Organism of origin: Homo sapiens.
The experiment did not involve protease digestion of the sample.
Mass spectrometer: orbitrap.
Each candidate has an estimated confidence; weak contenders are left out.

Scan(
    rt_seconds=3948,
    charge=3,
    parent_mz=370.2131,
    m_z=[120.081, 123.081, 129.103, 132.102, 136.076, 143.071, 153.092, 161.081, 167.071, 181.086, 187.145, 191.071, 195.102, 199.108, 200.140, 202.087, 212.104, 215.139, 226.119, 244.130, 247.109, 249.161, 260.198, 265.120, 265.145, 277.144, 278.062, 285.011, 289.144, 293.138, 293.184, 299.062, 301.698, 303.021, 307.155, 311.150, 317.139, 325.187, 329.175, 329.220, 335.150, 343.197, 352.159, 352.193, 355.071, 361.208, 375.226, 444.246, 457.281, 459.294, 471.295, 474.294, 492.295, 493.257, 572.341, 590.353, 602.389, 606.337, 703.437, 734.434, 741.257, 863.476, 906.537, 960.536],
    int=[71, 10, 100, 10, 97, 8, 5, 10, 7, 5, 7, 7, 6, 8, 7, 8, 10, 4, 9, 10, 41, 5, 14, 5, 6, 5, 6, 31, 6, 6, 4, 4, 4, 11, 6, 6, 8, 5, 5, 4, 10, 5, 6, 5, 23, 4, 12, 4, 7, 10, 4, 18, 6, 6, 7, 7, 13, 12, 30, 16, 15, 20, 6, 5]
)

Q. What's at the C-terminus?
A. The residue is leucine or isoleucine (L/I).

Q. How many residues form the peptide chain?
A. Number of residues: 9.

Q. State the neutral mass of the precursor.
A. It is 1107.617 Da, since (m/z − 1.00728) × 3 gives that value.

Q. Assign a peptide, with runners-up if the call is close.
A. EYLTKVDKL (0.99)

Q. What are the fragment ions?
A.
- 132.102: y1
- 260.198: y2
- 375.226: y3
- 474.294: y4
- 602.389: y5
- 301.698: y5^2
- 703.437: y6
- 293.184: y5-NH3^2
- 265.120: a2
- 329.220: internal-TKV
- 343.197: internal-KVD
- 444.246: internal-TKVD
- 471.295: internal-KVDK
- 136.076: imm Y

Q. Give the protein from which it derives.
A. Clathrin heavy chain 1 (CLTC, Q00610), residues 1605 to 1613.

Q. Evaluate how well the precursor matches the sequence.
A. Error -0.1 ppm vs. calculated m/z 370.2131.

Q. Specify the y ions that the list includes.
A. y1, y2, y3, y4, y5 and y6.